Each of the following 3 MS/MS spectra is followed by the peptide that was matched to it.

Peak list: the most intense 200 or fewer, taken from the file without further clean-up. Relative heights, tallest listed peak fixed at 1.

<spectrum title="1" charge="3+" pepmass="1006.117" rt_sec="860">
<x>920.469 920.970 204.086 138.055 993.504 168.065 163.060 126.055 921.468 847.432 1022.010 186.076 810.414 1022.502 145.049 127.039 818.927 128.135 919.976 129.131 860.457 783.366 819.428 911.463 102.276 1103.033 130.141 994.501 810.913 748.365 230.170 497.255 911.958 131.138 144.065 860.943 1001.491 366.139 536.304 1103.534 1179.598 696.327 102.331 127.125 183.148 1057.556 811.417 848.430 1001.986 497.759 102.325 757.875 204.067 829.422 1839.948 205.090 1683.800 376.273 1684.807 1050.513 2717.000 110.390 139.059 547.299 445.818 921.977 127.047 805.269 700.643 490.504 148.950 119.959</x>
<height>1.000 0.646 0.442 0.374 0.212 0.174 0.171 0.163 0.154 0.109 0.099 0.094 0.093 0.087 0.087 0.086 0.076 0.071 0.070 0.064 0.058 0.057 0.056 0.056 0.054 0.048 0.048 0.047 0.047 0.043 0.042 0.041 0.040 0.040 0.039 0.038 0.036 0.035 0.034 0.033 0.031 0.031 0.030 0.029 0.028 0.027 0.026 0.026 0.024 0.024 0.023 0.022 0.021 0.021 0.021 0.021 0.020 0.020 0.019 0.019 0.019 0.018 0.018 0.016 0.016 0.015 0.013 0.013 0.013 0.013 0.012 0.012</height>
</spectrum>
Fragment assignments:
- 376.273: y1 +K[+229.1629]
- 536.304: y2 +C[+57.0215]
- 696.327: y3 +C[+57.0215]
- 783.366: y4 +S
- 993.504: y6 +PL
- 497.255: y6 2+
- 1179.598: y8 +SV
- 138.055: ox HexNAc fragment
- 144.065: ox HexNAc fragment
- 168.065: ox HexNAc-2H2O
- 186.076: ox HexNAc-H2O
- 204.086: ox HexNAc
- 366.139: ox HexHexNAc
- 818.927: Y0 2+
- 920.469: Y1 2+
- 1022.010: Y2 2+
- 1103.033: Y3 2+
- 1839.948: Y1
- 230.170: tag ion
- 127.125: reporter ion
- 128.135: reporter ion
- 129.131: reporter ion
- 130.141: reporter ion
- 131.138: reporter ion
- 139.059: ox HexNAc fragment 13C
- 205.090: ox HexNAc 13C
- 497.759: y6 2+ 13C
- 819.428: Y0 2+ 13C
- 920.970: Y1 2+ 13C
- 921.468: Y1 2+ 13C2
- 921.977: Y1 2+ 13C3
- 994.501: y6 13C
- 1103.534: Y3 2+ 13C
Possible identities: {"[+229.1629]-NNSVPLSC[+57.0215]C[+57.0215]K[+229.1629] carrying about 1378 Da of N-glycan of unsettled composition, taking the precursor as the M+1 isotope peak": 0.90}

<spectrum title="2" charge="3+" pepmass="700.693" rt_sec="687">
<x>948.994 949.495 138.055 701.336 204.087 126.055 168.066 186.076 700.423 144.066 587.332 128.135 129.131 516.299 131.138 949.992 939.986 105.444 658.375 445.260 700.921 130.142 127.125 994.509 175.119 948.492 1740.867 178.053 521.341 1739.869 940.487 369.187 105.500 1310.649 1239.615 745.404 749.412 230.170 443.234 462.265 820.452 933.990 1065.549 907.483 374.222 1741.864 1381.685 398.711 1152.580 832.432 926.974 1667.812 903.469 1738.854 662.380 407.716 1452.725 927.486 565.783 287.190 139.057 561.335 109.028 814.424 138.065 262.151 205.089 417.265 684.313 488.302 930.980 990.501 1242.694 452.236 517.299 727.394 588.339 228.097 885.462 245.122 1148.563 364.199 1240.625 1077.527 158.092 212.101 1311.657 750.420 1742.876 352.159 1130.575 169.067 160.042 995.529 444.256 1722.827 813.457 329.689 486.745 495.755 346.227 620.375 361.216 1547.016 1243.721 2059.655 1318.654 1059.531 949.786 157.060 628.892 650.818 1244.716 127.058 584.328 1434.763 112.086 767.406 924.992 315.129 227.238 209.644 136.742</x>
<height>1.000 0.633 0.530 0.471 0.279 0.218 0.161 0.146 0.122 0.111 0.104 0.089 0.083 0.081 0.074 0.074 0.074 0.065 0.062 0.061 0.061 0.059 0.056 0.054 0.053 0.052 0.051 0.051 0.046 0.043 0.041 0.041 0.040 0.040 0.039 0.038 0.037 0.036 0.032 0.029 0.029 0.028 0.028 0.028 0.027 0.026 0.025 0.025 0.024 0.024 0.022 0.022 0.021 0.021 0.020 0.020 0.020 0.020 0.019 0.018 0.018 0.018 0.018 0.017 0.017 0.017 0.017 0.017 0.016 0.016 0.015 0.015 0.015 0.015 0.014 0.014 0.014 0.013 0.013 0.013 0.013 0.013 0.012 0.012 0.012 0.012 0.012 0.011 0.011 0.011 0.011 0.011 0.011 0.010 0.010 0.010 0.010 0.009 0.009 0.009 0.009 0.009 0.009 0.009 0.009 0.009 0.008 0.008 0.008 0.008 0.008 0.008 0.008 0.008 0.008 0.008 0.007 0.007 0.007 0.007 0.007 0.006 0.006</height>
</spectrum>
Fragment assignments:
- 175.119: y1 +R
- 262.151: y2 +S
- 462.265: y4 +TV
- 561.335: y5 +V
- 662.380: y6 +T
- 749.412: y7 +S
- 820.452: y8 +A
- 907.483: y9 +S
- 994.509: y10 +S
- 1065.549: y11 +A
- 1152.580: y12 +S
- 1239.615: y13 +S
- 1310.649: y14 +A
- 1381.685: y15 +A
- 1452.725: y16 +A
- 287.190: b1 +[+229.1629]-G
- 374.222: b2 +S
- 445.260: b3 +A
- 516.299: b4 +A
- 587.332: b5 +A
- 658.375: b6 +A
- 745.404: b7 +S
- 832.432: b8 +S
- 903.469: b9 +A
- 990.501: b10 +S
- 1077.527: b11 +S
- 1148.563: b12 +A
- 158.092: y1-NH3
- 245.122: y2-NH3
- 444.256: y4-H2O
- 727.394: b7-H2O
- 814.424: b8-H2O
- 885.462: b9-H2O
- 1130.575: b12-H2O
- 417.265: a3
- 488.302: a4
- 138.055: ox HexNAc fragment
- 144.066: ox HexNAc fragment
- 168.066: ox HexNAc-2H2O
- 186.076: ox HexNAc-H2O
- 204.087: ox HexNAc
- 948.994: Y0 2+
- 112.086: imm R-NH3
- 230.170: tag ion
- 127.125: reporter ion
- 128.135: reporter ion
- 129.131: reporter ion
- 130.142: reporter ion
- 131.138: reporter ion
- 139.057: ox HexNAc fragment 13C
- 169.067: ox HexNAc-2H2O 13C
- 205.089: ox HexNAc 13C
- 517.299: b4 13C
- 588.339: b5 13C
- 750.420: y7 13C
- 949.495: Y0 2+ 13C
- 949.992: Y0 2+ 13C2
- 1240.625: y13 13C
- 1311.657: y14 13C
Possible identities: {"[+229.1629]-GSAAAASSASSASTVTVSR plus O-linked sugar of composition HexNAc1 (+203.079 Da), site not determined": 0.90}

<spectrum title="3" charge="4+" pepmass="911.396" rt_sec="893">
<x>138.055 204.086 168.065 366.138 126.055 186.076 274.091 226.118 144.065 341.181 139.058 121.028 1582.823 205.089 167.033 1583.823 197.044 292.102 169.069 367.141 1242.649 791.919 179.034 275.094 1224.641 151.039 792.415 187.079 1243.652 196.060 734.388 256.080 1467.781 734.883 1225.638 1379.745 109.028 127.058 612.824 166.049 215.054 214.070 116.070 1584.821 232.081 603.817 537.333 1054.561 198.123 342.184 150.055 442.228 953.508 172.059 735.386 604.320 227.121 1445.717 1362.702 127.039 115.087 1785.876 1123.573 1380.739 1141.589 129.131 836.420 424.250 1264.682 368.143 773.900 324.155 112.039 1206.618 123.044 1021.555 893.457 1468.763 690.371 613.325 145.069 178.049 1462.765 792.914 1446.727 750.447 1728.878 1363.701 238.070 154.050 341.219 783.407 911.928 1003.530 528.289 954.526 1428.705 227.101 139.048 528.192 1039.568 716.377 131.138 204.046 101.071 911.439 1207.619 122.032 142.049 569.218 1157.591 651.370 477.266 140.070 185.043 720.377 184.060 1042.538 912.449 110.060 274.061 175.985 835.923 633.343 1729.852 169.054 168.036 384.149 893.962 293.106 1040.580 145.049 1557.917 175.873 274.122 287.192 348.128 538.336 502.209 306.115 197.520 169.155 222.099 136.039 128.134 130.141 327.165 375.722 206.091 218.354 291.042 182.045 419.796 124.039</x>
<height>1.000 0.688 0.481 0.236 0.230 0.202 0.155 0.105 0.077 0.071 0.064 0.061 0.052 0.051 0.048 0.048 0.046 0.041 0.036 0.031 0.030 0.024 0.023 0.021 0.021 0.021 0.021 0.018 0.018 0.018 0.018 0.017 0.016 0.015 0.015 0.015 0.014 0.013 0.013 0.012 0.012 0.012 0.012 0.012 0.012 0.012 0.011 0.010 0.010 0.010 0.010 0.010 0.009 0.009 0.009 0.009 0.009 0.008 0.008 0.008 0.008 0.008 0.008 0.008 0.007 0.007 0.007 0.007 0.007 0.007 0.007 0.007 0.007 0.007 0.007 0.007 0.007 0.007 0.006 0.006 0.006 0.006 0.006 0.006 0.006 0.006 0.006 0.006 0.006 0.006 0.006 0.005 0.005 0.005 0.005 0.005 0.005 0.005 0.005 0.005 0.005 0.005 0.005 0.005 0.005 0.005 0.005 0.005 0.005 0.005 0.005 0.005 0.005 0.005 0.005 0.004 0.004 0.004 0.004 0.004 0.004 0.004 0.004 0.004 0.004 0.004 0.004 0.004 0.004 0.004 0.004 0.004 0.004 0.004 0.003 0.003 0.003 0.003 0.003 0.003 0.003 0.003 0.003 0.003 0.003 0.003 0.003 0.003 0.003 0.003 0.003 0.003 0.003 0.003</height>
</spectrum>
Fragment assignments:
- 116.070: y1 +P
- 341.181: y3 +PQ
- 537.333: b3 +[+229.1629]-GHL
- 226.118: y2-H2O
- 138.055: ox HexNAc fragment
- 144.065: ox HexNAc fragment
- 168.065: ox HexNAc-2H2O
- 186.076: ox HexNAc-H2O
- 204.086: ox HexNAc
- 274.091: ox NeuAc-H2O
- 292.102: ox NeuAc
- 366.138: ox HexHexNAc
- 791.919: Y1 2+
- 1379.745: Y0
- 1582.823: Y1
- 327.165: int. TPQ
- 101.071: imm Q
- 128.134: reporter ion
- 129.131: reporter ion
- 130.141: reporter ion
- 131.138: reporter ion
- 139.058: ox HexNAc fragment 13C
- 145.069: ox HexNAc fragment 13C
- 169.069: ox HexNAc-2H2O 13C
- 187.079: ox HexNAc-H2O 13C
- 205.089: ox HexNAc 13C
- 206.091: ox HexNAc 13C2
- 227.121: y2-H2O 13C
- 275.094: ox NeuAc-H2O 13C
- 293.106: ox NeuAc 13C
- 342.184: y3 13C
- 367.141: ox HexHexNAc 13C
- 368.143: ox HexHexNAc 13C2
- 538.336: b3 13C
- 792.415: Y1 2+ 13C
- 792.914: Y1 2+ 13C2
- 1380.739: Y0 13C
- 1583.823: Y1 13C
- 1584.821: Y1 13C2
Possible identities: {"[+229.1629]-GHLNVTSTPQP carrying about 2263 Da of N-glycan of unsettled composition": 0.90}

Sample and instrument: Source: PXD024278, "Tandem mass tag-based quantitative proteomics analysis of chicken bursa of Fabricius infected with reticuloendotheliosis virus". Organism(s): Gallus gallus. Recorded for this sample: strain: specific-pathogen-free chicken; material: bursa of Fabricius; fraction: 5. Cleavage enzyme: trypsin. Measured on Q Exactive Plus (HCD).